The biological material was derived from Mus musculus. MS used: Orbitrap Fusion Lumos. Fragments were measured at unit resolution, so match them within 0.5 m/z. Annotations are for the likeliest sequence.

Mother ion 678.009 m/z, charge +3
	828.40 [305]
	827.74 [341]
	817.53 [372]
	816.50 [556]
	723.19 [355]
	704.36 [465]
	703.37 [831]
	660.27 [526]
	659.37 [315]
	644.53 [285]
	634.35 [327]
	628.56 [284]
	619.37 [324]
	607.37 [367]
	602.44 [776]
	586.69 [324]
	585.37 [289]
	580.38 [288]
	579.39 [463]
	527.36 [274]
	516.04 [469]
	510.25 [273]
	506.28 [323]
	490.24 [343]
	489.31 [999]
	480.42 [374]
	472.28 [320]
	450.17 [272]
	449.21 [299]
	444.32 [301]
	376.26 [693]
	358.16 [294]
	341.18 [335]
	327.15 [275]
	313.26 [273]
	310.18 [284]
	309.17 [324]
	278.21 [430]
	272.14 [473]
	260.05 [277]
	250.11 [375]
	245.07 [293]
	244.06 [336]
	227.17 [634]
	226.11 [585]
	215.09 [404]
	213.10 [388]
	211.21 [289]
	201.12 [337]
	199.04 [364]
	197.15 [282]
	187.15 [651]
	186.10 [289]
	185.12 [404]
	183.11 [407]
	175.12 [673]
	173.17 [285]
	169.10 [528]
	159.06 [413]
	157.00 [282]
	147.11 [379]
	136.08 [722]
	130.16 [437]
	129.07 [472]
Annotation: none made
Putative peptide: unassigned